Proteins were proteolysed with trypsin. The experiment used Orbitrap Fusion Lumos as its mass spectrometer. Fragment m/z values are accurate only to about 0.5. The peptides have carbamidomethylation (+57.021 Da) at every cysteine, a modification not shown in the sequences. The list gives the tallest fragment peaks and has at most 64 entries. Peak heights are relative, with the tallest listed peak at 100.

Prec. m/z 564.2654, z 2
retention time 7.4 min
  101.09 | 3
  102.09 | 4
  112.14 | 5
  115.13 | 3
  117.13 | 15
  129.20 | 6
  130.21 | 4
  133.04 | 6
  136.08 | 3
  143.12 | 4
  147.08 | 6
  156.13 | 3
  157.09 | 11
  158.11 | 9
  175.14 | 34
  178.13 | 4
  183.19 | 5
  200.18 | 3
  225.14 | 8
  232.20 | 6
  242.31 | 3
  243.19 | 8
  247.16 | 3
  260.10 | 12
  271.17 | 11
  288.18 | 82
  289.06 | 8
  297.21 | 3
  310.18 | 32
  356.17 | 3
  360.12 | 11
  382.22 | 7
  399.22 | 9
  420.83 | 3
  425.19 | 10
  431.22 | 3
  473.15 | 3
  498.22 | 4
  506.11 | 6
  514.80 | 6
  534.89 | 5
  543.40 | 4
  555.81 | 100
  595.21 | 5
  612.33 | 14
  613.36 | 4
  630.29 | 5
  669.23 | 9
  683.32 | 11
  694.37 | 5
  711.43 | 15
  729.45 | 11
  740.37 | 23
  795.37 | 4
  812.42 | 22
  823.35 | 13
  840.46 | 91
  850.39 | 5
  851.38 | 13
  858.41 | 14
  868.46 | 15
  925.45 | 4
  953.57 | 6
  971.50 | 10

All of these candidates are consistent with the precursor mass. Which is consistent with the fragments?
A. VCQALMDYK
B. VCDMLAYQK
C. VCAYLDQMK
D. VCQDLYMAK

Choose A, VCQALMDYK.

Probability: 0.99
Explained peaks: 147.08 is y1 +K | 310.18 is y2 +Y | 425.19 is y3 +D | 669.23 is y5 +LM | 740.37 is y6 +A | 868.46 is y7 +Q | 514.80 is y8++ +C | 260.10 is b2 +VC | 850.39 is y7-H2O | 851.38 is y7-NH3 | 232.20 is a2 | 360.12 is a3 | 431.22 is a4 | 136.08 is imm(Y)